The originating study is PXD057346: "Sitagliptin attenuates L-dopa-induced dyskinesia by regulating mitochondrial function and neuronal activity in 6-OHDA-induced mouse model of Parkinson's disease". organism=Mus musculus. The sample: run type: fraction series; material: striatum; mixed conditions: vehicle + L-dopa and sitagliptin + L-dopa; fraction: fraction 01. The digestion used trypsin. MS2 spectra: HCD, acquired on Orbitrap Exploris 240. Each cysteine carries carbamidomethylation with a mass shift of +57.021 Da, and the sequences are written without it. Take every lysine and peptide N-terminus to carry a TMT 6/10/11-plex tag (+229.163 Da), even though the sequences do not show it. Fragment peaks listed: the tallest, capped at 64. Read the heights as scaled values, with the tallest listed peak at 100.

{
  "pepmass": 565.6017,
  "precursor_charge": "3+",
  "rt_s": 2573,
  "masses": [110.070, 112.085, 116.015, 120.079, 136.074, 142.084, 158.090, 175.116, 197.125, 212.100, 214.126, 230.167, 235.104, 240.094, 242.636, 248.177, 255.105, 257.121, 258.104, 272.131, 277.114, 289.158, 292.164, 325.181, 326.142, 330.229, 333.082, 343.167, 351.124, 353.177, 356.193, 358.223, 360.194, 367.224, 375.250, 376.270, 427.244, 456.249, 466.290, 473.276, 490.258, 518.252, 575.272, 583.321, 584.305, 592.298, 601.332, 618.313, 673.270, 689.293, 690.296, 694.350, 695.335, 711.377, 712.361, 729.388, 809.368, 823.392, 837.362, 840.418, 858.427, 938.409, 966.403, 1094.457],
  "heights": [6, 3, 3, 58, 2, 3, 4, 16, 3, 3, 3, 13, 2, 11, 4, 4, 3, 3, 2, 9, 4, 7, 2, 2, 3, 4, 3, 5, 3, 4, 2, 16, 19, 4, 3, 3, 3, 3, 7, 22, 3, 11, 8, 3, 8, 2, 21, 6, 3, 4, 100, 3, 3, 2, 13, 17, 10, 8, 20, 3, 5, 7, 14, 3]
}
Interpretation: QCGDFEQQLANR
How sure: firm
PTMs: only the fixed ones
Formula: C67[13C]4H112N21[15N]O24S
Bond coverage: 11 of 11
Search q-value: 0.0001
Protein match: Conserved oligomeric Golgi complex subunit 7 (Cog7, Q3UM29)
Residues whose order the peaks leave open: none
Interpreted peaks:
112.085: imm. R-NH3
120.079: imm. F
158.090: y1-NH3
175.116: y1
230.167: tag ion
240.094: int. EQ-H2O
257.121: int. QQ
258.104: int. EQ
272.131: y2-NH3
277.114: int. FE
289.158: y2
330.229: a1
333.082: int. CGD
343.167: y3-NH3
358.223: b1
360.194: y3
456.249: y4-NH3
473.276: y4
490.258: a2
518.252: b2
575.272: b3
584.305: y5-NH3
601.332: y5
673.270: b4-NH3
690.296: b4
712.361: y6-NH3
729.388: y6
809.368: a5
837.362: b5
840.418: y7-H2O
858.427: y7
938.409: a6
966.403: b6
1094.457: b7